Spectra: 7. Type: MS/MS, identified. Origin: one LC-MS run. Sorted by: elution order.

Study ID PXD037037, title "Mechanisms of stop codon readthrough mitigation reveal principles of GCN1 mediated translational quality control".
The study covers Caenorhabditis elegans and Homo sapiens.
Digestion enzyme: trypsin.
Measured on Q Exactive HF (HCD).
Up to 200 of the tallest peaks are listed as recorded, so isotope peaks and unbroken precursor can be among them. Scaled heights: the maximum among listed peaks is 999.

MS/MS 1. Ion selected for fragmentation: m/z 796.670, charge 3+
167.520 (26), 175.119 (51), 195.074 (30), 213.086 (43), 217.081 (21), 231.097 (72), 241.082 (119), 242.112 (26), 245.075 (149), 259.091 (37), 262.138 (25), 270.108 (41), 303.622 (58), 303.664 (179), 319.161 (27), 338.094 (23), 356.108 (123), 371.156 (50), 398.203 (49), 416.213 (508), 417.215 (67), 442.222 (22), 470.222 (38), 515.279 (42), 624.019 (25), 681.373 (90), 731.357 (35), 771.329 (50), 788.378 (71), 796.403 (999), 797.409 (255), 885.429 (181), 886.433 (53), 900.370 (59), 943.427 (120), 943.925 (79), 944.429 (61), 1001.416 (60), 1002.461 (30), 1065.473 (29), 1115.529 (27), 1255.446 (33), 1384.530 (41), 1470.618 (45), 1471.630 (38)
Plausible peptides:
* EEDEPEERSGDETPGSEVPGDK, probability 90%
PTMs: none | Explained intensity: 51% | Taxon: Homo sapiens
Ion assignments:
m/z 217.081: internal SE
m/z 231.097: a2
m/z 241.082: b2-H2O
m/z 242.112: internal PGS
m/z 245.075: internal ED
m/z 259.091: b2
m/z 262.138: y2
m/z 270.108: internal PGD
m/z 319.161: y3
m/z 356.108: b3-H2O
m/z 371.156: internal PGSE
m/z 398.203: y4-H2O
m/z 416.213: y4
m/z 417.215: y4+i
m/z 470.222: internal PGSEV
m/z 515.279: y5
m/z 731.357: y7
m/z 788.378: y8
m/z 885.429: y9
m/z 886.433: y9+i
m/z 943.427: y18^2
m/z 943.925: y18^2+i
m/z 944.429: y18^2+2i
m/z 1065.473: y20^2
m/z 1115.529: y11
m/z 1255.446: b11-H2O
m/z 1384.530: b12-H2O

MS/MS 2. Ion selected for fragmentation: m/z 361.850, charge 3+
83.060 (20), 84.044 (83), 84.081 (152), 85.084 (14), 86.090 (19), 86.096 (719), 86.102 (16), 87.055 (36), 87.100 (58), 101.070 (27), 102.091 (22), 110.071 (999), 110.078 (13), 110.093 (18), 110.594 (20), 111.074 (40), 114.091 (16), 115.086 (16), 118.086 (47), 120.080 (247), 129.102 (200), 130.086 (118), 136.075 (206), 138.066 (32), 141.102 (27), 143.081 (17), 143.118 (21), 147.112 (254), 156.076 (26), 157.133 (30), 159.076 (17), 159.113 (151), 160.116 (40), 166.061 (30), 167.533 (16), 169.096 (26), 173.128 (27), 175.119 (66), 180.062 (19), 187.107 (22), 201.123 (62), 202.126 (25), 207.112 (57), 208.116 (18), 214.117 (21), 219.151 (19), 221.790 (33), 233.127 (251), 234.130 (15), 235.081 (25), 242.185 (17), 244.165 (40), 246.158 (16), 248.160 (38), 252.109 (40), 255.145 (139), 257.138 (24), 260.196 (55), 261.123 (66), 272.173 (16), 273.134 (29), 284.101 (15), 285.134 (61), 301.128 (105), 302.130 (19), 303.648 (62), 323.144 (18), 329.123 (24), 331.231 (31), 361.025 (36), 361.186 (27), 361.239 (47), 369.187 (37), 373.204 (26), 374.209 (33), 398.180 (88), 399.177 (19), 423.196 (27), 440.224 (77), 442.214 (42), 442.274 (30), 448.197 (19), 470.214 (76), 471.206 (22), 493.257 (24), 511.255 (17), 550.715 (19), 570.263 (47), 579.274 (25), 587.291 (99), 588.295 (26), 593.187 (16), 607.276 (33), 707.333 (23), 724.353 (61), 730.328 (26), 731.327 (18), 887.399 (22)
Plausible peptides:
* VPYHFANHV, probability 99%
PTMs: none | Explained intensity: 36% | Taxon: Homo sapiens
Ion assignments:
m/z 87.055: N immonium
m/z 110.071: H immonium
m/z 118.086: y1
m/z 120.080: F immonium
m/z 136.075: Y immonium
m/z 255.145: y2
m/z 323.144: internal ANH
m/z 369.187: y3
m/z 398.180: internal PYH
m/z 423.196: y4-NH3
m/z 440.224: y4
m/z 448.197: internal YHF
m/z 470.214: internal HFAN
m/z 570.263: y5-NH3
m/z 587.291: y5
m/z 588.295: y5+i
m/z 724.353: y6
m/z 730.328: internal PYHFAN
m/z 731.327: internal PYHFAN+i

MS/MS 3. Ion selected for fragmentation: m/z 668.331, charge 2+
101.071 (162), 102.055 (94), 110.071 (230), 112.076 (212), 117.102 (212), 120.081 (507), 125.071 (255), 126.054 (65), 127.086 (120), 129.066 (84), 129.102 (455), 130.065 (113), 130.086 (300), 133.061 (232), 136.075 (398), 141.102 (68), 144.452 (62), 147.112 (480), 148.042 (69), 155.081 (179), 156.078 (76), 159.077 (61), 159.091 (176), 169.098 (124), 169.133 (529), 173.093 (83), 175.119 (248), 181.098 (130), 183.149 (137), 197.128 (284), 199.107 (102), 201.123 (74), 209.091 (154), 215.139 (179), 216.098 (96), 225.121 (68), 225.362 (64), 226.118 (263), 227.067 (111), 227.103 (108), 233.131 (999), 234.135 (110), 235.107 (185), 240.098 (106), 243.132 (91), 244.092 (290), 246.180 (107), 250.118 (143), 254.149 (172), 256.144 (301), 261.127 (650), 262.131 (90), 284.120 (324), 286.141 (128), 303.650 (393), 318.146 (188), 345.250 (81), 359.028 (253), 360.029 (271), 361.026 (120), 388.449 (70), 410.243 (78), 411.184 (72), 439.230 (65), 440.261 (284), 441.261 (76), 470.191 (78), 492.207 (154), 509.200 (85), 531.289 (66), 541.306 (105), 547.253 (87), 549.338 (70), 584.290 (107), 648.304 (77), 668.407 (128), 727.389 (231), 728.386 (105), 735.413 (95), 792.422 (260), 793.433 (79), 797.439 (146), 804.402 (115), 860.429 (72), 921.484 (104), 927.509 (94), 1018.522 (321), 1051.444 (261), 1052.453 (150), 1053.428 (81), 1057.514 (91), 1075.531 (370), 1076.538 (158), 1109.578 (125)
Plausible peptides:
* M(ox)LGPEGGEGFVVK, probability 99%
PTMs: oxidation on M1 | Explained intensity: 37% | Taxon: Homo sapiens
Ion assignments:
m/z 102.055: E immonium
m/z 120.081: F immonium
m/z 129.102: y1-H2O
m/z 130.086: y1-NH3
m/z 147.112: y1
m/z 197.128: b2-CH4SO
m/z 233.131: a2
m/z 234.135: a2+i
m/z 244.092: internal EGG
m/z 246.180: y2
m/z 254.149: b3-CH4SO
m/z 261.127: b2
m/z 262.131: b2+i
m/z 318.146: b3
m/z 345.250: y3
m/z 549.338: y5
m/z 735.413: y7
m/z 792.422: y8
m/z 921.484: y9
m/z 1018.522: y10
m/z 1057.514: y11-H2O
m/z 1075.531: y11
m/z 1076.538: y11+i

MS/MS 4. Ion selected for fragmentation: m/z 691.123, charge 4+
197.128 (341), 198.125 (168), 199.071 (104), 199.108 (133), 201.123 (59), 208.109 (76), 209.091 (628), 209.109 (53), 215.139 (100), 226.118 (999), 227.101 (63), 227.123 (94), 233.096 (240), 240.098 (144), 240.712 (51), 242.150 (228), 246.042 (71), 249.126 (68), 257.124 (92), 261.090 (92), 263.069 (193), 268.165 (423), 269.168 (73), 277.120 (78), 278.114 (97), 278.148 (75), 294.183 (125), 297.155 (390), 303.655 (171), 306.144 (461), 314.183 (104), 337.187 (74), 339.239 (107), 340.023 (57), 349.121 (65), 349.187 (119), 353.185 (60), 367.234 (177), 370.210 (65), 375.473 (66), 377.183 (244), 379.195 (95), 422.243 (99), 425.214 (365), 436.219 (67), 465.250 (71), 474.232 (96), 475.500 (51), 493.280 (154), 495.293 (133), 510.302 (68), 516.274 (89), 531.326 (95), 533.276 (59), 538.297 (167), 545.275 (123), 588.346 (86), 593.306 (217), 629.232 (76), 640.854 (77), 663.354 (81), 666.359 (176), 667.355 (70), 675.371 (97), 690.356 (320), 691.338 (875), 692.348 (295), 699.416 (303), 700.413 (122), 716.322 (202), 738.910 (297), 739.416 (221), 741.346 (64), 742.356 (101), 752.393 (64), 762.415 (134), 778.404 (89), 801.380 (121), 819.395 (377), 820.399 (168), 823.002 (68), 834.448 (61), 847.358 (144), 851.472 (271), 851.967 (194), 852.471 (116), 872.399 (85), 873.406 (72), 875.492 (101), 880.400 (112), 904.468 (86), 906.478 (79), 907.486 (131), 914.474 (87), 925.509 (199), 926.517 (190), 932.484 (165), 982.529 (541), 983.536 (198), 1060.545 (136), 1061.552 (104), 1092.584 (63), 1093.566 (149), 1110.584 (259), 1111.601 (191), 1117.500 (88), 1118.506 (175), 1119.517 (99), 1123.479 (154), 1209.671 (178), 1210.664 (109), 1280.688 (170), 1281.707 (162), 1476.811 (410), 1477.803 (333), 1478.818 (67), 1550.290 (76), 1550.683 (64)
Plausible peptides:
* EPPAPAQQLQPQPVAVQGPEPARVEK, probability 90%
PTMs: none | Explained intensity: 52% | Taxon: Homo sapiens
Ion assignments:
m/z 199.108: a2
m/z 209.091: b2-H2O
m/z 227.101: b2
m/z 268.165: internal PVA
m/z 269.168: internal PVA+i
m/z 297.155: internal PAQ
m/z 306.144: b3-H2O
m/z 337.187: internal PAPA
m/z 367.234: internal PVAV
m/z 370.210: internal QQL
m/z 377.183: b4-H2O
m/z 425.214: internal PAQQ
m/z 474.232: b5-H2O
m/z 493.280: internal PQPVA
m/z 495.293: internal PVAVQ
m/z 531.326: y4
m/z 538.297: internal PAQQL
m/z 545.275: b6-H2O
m/z 593.306: internal PAPAQQ
m/z 640.854: y12^2
m/z 666.359: internal PAQQLQ
m/z 699.416: y6
m/z 700.413: y6+i
m/z 738.910: y14^2
m/z 739.416: y14^2+i
m/z 801.380: b8-H2O
m/z 819.395: b8
m/z 820.399: b8+i
m/z 851.472: y16^2
m/z 851.967: y16^2+i
m/z 852.471: y16^2+2i
m/z 906.478: y17-H2O^2
m/z 907.486: y8-H2O
m/z 914.474: b9-H2O
m/z 925.509: y8
m/z 926.517: y8+i
m/z 932.484: b9
m/z 982.529: y9
m/z 983.536: y9+i
m/z 1060.545: b10
m/z 1061.552: b10+i
m/z 1092.584: y10-H2O
m/z 1093.566: y10-NH3
m/z 1110.584: y10
m/z 1209.671: y11
m/z 1210.664: y11+i
m/z 1280.688: y12
m/z 1476.811: y14
m/z 1477.803: y14+i
m/z 1478.818: y14+2i

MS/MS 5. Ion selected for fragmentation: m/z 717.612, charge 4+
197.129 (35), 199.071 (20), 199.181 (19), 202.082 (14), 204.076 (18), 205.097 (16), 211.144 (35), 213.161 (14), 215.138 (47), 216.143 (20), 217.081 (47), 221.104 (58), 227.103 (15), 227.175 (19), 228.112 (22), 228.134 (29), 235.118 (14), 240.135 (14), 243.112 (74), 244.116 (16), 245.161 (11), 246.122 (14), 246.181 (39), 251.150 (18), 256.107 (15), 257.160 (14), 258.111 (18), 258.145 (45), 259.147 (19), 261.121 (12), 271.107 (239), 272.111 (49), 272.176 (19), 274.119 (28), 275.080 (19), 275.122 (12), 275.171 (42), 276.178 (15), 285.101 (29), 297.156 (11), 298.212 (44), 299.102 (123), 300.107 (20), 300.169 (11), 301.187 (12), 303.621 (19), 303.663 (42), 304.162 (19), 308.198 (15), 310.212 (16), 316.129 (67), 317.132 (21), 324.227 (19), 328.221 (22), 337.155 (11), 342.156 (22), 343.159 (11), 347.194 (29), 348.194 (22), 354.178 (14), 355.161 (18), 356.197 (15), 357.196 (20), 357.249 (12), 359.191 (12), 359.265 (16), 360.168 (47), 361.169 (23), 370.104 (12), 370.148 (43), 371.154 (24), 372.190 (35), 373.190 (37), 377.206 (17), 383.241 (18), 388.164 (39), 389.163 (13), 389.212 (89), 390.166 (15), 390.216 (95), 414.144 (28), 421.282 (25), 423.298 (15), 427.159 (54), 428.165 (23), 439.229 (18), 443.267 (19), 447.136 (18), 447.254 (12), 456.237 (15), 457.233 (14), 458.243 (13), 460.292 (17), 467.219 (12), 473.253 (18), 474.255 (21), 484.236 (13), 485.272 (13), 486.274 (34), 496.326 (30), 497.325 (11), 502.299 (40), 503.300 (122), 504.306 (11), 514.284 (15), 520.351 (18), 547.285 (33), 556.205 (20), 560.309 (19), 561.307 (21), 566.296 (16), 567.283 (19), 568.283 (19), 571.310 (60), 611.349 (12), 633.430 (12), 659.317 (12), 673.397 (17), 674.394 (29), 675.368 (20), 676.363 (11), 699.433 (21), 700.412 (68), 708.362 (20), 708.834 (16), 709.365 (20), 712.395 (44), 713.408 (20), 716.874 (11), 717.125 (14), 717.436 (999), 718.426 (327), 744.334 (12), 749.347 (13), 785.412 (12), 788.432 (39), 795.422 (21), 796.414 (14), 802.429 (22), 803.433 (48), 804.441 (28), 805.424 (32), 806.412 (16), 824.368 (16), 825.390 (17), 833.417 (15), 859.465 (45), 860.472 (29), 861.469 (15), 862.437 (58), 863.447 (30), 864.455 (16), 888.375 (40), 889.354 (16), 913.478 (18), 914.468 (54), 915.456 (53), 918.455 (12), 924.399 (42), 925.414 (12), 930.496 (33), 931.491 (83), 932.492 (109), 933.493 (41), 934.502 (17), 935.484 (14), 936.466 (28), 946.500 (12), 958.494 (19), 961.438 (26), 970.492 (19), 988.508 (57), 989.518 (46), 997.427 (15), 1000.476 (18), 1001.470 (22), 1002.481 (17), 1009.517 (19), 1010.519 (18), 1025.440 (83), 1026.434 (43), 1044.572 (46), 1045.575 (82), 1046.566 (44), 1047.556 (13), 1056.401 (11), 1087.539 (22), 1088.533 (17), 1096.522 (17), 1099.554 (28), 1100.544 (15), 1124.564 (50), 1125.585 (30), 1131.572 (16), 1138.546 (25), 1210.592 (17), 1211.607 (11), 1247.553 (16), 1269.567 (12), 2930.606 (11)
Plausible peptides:
* M(ox)HEQQFAHPPLLVLNSFGPHGMHVK, probability 90%
PTMs: oxidation on M1 | Explained intensity: 10% | Taxon: Homo sapiens
Ion assignments:
m/z 221.104: b2-CH4SO
m/z 246.181: y2
m/z 285.101: b2
m/z 383.241: y3
m/z 414.144: b3
m/z 514.284: y4
m/z 571.310: y5
m/z 708.362: y6
m/z 805.424: y7
m/z 824.368: b7-CH4SO
m/z 862.437: y8
m/z 863.447: y8+i
m/z 864.455: y8+2i
m/z 888.375: b7
m/z 913.478: y17-NH3^2
m/z 997.427: a8
m/z 1009.517: y9
m/z 1010.519: y9+i
m/z 1025.440: b8
m/z 1026.434: b8+i
m/z 1096.522: y10
m/z 1210.592: y11

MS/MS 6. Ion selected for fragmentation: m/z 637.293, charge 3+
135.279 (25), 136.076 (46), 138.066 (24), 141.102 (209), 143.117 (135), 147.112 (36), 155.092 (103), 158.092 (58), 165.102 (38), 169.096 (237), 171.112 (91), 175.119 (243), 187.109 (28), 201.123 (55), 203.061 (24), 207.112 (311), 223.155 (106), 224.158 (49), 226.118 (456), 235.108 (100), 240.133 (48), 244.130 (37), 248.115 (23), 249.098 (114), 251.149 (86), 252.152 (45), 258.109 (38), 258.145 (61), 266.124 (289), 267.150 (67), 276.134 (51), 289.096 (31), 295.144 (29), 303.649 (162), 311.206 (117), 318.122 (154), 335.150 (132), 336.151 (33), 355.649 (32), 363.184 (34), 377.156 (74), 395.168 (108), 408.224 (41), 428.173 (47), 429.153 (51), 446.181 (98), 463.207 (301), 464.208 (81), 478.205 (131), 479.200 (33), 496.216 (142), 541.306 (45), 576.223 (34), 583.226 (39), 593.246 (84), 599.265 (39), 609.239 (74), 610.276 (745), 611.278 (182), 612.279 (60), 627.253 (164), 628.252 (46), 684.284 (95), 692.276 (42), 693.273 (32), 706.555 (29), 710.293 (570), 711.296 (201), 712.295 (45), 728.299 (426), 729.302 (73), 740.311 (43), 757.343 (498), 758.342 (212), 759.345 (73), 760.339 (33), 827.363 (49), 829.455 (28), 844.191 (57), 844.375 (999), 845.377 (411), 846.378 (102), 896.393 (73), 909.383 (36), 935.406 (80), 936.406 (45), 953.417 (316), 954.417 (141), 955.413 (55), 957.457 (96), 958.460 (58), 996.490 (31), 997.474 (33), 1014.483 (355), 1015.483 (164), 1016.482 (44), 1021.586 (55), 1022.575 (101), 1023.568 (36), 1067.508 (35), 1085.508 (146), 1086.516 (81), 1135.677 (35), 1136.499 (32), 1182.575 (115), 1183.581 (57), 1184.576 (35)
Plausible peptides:
* HQETMTPAGLSFFQC(cam)R, probability 99%
PTMs: carbamidomethylation on C15 | Explained intensity: 85% | Taxon: Homo sapiens
Ion assignments:
m/z 141.102: internal PA-CO
m/z 143.117: internal GL-CO
m/z 158.092: y1-NH3
m/z 169.096: internal PA
m/z 171.112: internal GL
m/z 175.119: y1
m/z 201.123: internal LS
m/z 207.112: internal SF-CO
m/z 226.118: internal PAG
m/z 235.108: internal SF
m/z 240.133: internal GLS-H2O
m/z 248.115: b2-H2O
m/z 249.098: b2-NH3
m/z 258.109: internal QE
m/z 258.145: internal GLS
m/z 266.124: b2
m/z 267.150: internal FF-CO
m/z 276.134: internal FQ
m/z 289.096: internal QC(cam)
m/z 295.144: internal FF
m/z 318.122: y2-NH3
m/z 335.150: y2
m/z 336.151: y2+i
m/z 355.649: b6-H2O^2
m/z 377.156: b3-H2O
m/z 395.168: b3
m/z 446.181: y3-NH3
m/z 463.207: y3
m/z 464.208: y3+i
m/z 478.205: b4-H2O
m/z 496.216: b4
m/z 593.246: y4-NH3
m/z 609.239: b5-H2O
m/z 610.276: y4
m/z 611.278: y4+i
m/z 612.279: y4+2i
m/z 627.253: b5
m/z 628.252: b5+i
m/z 710.293: b6-H2O
m/z 711.296: b6-H2O+i
m/z 712.295: b6-H2O+2i
m/z 728.299: b6
m/z 729.302: b6+i
m/z 740.311: y5-NH3
m/z 757.343: y5
m/z 758.342: y5+i
m/z 759.345: y5+2i
m/z 844.375: y6
m/z 845.377: y6+i
m/z 846.378: y6+2i
m/z 896.393: b8
m/z 935.406: b9-H2O
m/z 936.406: b9-H2O+i
m/z 953.417: b9
m/z 954.417: b9+i
m/z 955.413: b9+2i
m/z 957.457: y7
m/z 958.460: y7+i
m/z 1014.483: y8
m/z 1015.483: y8+i
m/z 1016.482: y8+2i
m/z 1067.508: y9-H2O
m/z 1085.508: y9
m/z 1086.516: y9+i
m/z 1136.499: b11-NH3
m/z 1182.575: y10
m/z 1183.581: y10+i
m/z 1184.576: y10+2i

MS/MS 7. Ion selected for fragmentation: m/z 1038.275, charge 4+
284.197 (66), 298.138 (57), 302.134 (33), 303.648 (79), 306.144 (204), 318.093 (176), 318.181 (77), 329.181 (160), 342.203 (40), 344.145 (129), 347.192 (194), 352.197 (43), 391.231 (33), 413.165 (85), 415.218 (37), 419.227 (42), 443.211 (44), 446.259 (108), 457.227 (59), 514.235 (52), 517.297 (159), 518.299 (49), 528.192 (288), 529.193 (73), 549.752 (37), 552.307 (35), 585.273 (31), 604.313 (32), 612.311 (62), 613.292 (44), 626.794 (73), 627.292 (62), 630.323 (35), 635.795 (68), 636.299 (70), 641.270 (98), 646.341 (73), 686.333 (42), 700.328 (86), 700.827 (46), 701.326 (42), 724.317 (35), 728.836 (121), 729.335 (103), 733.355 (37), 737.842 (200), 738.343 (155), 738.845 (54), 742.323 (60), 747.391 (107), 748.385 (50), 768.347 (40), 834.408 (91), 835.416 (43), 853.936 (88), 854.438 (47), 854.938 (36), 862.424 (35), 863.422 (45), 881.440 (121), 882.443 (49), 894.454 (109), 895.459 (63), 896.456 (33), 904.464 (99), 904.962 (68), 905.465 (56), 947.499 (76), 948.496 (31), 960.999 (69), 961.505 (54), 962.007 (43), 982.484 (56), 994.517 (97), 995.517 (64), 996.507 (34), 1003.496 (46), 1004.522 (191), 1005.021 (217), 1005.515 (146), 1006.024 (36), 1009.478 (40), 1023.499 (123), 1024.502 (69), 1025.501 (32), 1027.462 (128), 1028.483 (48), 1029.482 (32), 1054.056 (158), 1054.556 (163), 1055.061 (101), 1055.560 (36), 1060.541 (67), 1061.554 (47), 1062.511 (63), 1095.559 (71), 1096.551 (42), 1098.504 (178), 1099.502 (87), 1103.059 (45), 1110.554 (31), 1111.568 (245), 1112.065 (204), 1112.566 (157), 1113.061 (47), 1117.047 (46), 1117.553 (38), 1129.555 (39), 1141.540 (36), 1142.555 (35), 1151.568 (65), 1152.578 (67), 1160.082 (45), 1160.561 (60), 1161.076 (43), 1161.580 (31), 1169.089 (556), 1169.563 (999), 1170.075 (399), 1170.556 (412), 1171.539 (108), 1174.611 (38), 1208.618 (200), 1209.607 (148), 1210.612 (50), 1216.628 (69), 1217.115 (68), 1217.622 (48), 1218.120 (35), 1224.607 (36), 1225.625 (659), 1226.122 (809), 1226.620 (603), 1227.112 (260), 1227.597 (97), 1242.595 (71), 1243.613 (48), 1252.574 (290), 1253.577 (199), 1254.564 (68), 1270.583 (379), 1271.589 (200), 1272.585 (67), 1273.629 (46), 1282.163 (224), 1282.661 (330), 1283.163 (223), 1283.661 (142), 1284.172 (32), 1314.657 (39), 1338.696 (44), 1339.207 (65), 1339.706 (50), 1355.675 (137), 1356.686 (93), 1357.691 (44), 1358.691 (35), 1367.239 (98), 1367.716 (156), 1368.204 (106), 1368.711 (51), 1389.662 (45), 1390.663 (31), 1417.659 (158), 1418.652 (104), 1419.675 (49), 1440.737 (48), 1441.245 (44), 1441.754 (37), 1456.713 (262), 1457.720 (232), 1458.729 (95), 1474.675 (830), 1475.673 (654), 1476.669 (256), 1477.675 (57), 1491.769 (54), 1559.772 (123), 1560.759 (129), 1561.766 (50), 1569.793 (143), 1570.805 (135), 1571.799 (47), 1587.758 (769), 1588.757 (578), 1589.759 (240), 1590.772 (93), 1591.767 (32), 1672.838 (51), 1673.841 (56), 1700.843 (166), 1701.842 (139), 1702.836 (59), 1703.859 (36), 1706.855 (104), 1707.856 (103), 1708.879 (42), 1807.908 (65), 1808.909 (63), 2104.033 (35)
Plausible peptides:
* (pyro)-QVSDDLTERAATFGLILDDVSLTHLTFGKEFTEAVEAK, probability 99%
PTMs: cyclisation to pyroglutamate on the N-terminus | Explained intensity: 78% | Taxon: Homo sapiens
Ion assignments:
m/z 284.197: internal GLI
m/z 298.138: b3
m/z 302.134: internal VSD
m/z 306.144: internal TFG
m/z 318.093: internal SDD
m/z 318.181: internal FGL
m/z 329.181: y3-H2O
m/z 342.203: internal ILD
m/z 344.145: internal DDL
m/z 347.192: y3
m/z 352.197: internal LTH
m/z 413.165: b4
m/z 415.218: internal DVSL
m/z 419.227: internal TFGL
m/z 443.211: internal LDDV
m/z 446.259: y4
m/z 457.227: internal ILDD
m/z 514.235: b9^2
m/z 517.297: y5
m/z 518.299: y5+i
m/z 528.192: b5
m/z 529.193: b5+i
m/z 549.752: b10^2
m/z 585.273: b11^2
m/z 626.794: b12-H2O^2
m/z 627.292: b12-H2O^2+i
m/z 635.795: b12^2
m/z 636.299: b12^2+i
m/z 641.270: b6
m/z 646.341: y6
m/z 700.328: b13-H2O^2
m/z 700.827: b13-H2O^2+i
m/z 701.326: b13-H2O^2+2i
m/z 724.317: b7-H2O
m/z 728.836: b14-H2O^2
m/z 729.335: b14-H2O^2+i
m/z 737.842: b14^2
m/z 738.343: b14^2+i
m/z 738.845: b14^2+2i
m/z 742.323: b7
m/z 747.391: y7
m/z 853.936: y15^2
m/z 854.438: y15^2+i
m/z 854.938: y15^2+2i
m/z 894.454: y8
m/z 895.459: y8+i
m/z 896.456: y8+2i
m/z 904.464: y16^2
m/z 904.962: y16^2+i
m/z 905.465: y16^2+2i
m/z 960.999: y17^2
m/z 961.505: y17^2+i
m/z 962.007: y17^2+2i
m/z 994.517: y27^3
m/z 1004.522: y18^2
m/z 1005.021: y18^2+i
m/z 1005.515: y18^2+2i
m/z 1006.024: y18^2+3i
m/z 1023.499: y9
m/z 1024.502: y9+i
m/z 1025.501: y9+2i
m/z 1027.462: b9
m/z 1054.056: y19^2
m/z 1054.556: y19^2+i
m/z 1055.061: y19^2+2i
m/z 1055.560: y19^2+3i
m/z 1098.504: b10
m/z 1099.502: b10+i
m/z 1103.059: y20-NH3^2
m/z 1111.568: y20^2
m/z 1112.065: y20^2+i
m/z 1112.566: y20^2+2i
m/z 1113.061: y20^2+3i
m/z 1160.082: y21-H2O^2
m/z 1160.561: y21-NH3^2
m/z 1169.089: y21^2
m/z 1208.618: y11
m/z 1216.628: y22-H2O^2
m/z 1217.115: y22-NH3^2
m/z 1217.622: y22-NH3^2+i
m/z 1218.120: y22-NH3^2+2i
m/z 1225.625: y22^2
m/z 1226.122: y22^2+i
m/z 1226.620: y22^2+2i
m/z 1227.112: y22^2+3i
m/z 1242.595: a12
m/z 1252.574: b12-H2O
m/z 1253.577: b12-H2O+i
m/z 1270.583: b12
m/z 1271.589: b12+i
m/z 1272.585: b12+2i
m/z 1282.163: y23^2
m/z 1282.661: y23^2+i
m/z 1283.163: y23^2+2i
m/z 1283.661: y23^2+3i
m/z 1338.696: y24^2
m/z 1339.207: y24^2+i
m/z 1339.706: y24^2+2i
m/z 1355.675: y12
m/z 1356.686: y12+i
m/z 1357.691: y12+2i
m/z 1358.691: y12+3i
m/z 1389.662: a13
m/z 1390.663: a13+i
m/z 1417.659: b13
m/z 1418.652: b13+i
m/z 1440.737: y26^2
m/z 1441.245: y26^2+i
m/z 1441.754: y26^2+2i
m/z 1456.713: y13
m/z 1457.720: y13+i
m/z 1458.729: y13+2i
m/z 1474.675: b14
m/z 1475.673: b14+i
m/z 1476.669: b14+2i
m/z 1477.675: b14+3i
m/z 1559.772: a15
m/z 1569.793: y14
m/z 1570.805: y14+i
m/z 1571.799: y14+2i
m/z 1587.758: b15
m/z 1588.757: b15+i
m/z 1589.759: b15+2i
m/z 1590.772: b15+3i
m/z 1672.838: a16
m/z 1673.841: a16+i
m/z 1700.843: b16
m/z 1701.842: b16+i
m/z 1702.836: b16+2i
m/z 1706.855: y15
m/z 1707.856: y15+i
m/z 1807.908: y16
m/z 1808.909: y16+i